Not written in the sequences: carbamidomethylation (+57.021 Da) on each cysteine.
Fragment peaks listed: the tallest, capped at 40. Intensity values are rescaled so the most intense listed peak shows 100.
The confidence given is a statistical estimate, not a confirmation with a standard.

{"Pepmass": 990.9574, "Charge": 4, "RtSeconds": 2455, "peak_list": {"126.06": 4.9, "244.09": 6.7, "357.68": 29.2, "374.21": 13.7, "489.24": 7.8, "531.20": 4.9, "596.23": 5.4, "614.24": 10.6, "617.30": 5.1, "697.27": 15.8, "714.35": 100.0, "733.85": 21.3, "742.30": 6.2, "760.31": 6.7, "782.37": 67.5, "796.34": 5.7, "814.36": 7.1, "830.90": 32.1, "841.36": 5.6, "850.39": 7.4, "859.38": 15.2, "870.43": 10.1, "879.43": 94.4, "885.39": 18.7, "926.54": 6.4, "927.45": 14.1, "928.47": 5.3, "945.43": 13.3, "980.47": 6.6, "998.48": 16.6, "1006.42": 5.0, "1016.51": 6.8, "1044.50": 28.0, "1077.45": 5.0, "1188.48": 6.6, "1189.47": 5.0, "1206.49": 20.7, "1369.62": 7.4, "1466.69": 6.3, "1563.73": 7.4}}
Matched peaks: 244.09 = b2, 357.68 = y7^2, 374.21 = y4, 489.24 = y5, 531.20 = b5, 614.24 = b6-18, 617.30 = y6, 714.35 = y7, 733.85 = y15^2, 742.30 = b7-18, 760.31 = b7, 782.37 = y16^2, 830.90 = y17^2, 841.36 = b8-18, 859.38 = b8, 870.43 = y9, 879.43 = y18^2, 927.45 = y10, 1006.42 = b9, 1077.45 = b10, 1188.48 = b11-18, 1189.47 = b11-17, 1206.49 = b11, 1369.62 = y14, 1466.69 = y15, 1563.73 = y16
Call: DQSEATQVM(ox)AEPGEGGSETVALPPPPPSEEGGVPQDAAGR
Confidence: highly likely
PTMs: oxidation on M9 | Formula: C164H258N46O66S | Share of listed intensity explained: 78% | Protein match: Testis-specific Y-encoded-like protein 1 (TSPYL1, Q9H0U9) | Location: 38-77 | Species: Homo sapiens | Observed mass: 3959.800 Da | Order not fixed by the main ion series: D1-Q2, S3-A5, T6-Q7, P12-L22, P27-E30, G32-V33, A37-R40

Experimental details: The sample derives from Homo sapiens. Proteolytic enzyme: trypsin. Precursors were fragmented using HCD.